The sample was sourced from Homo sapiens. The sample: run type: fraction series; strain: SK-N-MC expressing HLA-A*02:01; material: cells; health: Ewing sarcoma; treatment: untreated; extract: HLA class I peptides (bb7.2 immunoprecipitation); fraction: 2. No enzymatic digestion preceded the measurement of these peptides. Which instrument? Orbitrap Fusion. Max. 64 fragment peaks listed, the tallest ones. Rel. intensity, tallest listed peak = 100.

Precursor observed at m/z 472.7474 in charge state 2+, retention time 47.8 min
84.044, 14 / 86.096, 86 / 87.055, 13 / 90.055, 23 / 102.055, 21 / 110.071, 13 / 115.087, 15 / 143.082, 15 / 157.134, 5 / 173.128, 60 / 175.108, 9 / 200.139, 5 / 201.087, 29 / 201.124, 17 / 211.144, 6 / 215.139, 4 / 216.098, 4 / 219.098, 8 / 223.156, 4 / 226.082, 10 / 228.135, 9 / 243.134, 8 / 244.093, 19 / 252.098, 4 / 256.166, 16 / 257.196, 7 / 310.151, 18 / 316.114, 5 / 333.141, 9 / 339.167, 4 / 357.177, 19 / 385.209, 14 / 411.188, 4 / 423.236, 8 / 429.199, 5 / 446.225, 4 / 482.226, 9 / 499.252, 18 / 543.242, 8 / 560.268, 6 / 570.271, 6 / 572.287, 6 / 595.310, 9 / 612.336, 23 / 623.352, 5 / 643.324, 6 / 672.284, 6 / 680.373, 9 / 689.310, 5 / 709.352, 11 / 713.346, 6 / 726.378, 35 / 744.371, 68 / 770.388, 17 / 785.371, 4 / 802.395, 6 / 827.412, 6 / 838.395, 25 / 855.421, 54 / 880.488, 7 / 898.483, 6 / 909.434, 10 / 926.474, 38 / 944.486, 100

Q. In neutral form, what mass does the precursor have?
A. That works out to 943.480 Da: (m/z − 1.00728) × 2.

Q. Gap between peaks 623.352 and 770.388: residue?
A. Observed difference: 147.036. Matching residue: methionine (M) with oxidation. Residue mass: 147.035.

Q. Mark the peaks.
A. 175.108 -> y(2); 572.287 -> y(5); 643.324 -> y(6); 744.371 -> y(7); 201.124 -> b(2); 623.352 -> b(6); 770.388 -> b(7); 827.412 -> b(8); 680.373 -> y(7)-CH4SO; 173.128 -> a(2); 944.486 -> precursor; 310.151 -> int. TAH; 423.236 -> int. LTAH; 86.096 -> L/I immonium; 110.071 -> H immonium

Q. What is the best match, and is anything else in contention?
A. SLTAHIM[Oxidation]GV
ID confidence: high
Likely co-fragmented peptide: AAIENLNEA (2+, m/z 472.74): 90.055 -> y(1); 143.082 -> b(2); 219.098 -> y(2); 256.166 -> b(3); 333.141 -> y(3); 385.209 -> b(4); 446.225 -> y(4); 499.252 -> b(5); 560.268 -> y(5); 612.336 -> b(6); 689.310 -> y(6); 726.378 -> b(7); 802.395 -> y(7); 855.421 -> b(8)